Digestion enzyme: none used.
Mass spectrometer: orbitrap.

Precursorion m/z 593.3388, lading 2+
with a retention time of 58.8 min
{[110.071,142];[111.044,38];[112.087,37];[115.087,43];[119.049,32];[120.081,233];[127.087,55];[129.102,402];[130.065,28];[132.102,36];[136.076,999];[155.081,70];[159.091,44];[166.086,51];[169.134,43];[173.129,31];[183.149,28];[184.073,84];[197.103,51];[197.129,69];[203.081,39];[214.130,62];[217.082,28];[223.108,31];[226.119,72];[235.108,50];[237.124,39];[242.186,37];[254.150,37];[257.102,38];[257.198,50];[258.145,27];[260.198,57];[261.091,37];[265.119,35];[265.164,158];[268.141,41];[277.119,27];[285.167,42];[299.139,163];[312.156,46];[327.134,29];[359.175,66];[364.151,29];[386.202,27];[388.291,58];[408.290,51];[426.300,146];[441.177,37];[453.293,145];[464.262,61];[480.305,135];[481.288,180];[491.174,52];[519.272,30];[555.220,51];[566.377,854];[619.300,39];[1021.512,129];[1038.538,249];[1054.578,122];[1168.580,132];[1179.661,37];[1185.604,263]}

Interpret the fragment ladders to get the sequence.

The precursor is at m/z 593.3388, its charge is 2+, and its neutral mass is 1184.663 Da.

y fragments, read from the C-terminus, starting with one water and one proton (19.018):
y1 132.102: +113.084 = L/I
y2 260.198: +128.096 = K
y3 388.291: +128.093 = K
MH+ minus the last y ion: 797.38 = a gap, not read here

Start at 1.007 (a proton) and follow the b series from the N-terminus:
b2 327.134: +326.127 = possibly Y + Y
b3 441.177: +114.043 = N
b ion 1054.578: +613.401 = a gap, not read here
The last b ion falls 113.08 short of MH+ minus water, which corresponds to L/I

Between the cleavages of b 441.177 and y 388.291, by the precursor mass: 357.21 = a gap, not read here

Putting the steps together: [326.127]N[357.21]KKL. This is not a full sequence. I and L are not distinguished.

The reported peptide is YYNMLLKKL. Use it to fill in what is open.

YY accounts for the 326.127 gap (calc. 326.127).
MLL accounts for the 357.21 gap (calc. 357.209).
Its calculated mass is 1184.663 Da, and the precursor gives 1184.663.

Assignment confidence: 0.95
Labelled peaks:
m/z 132.102: y1
m/z 136.076: imm. Y
m/z 242.186: y2-18
m/z 260.198: y2
m/z 299.139: a2
m/z 327.134: b2
m/z 359.175: internal NML
m/z 388.291: y3
m/z 441.177: b3
m/z 1054.578: b8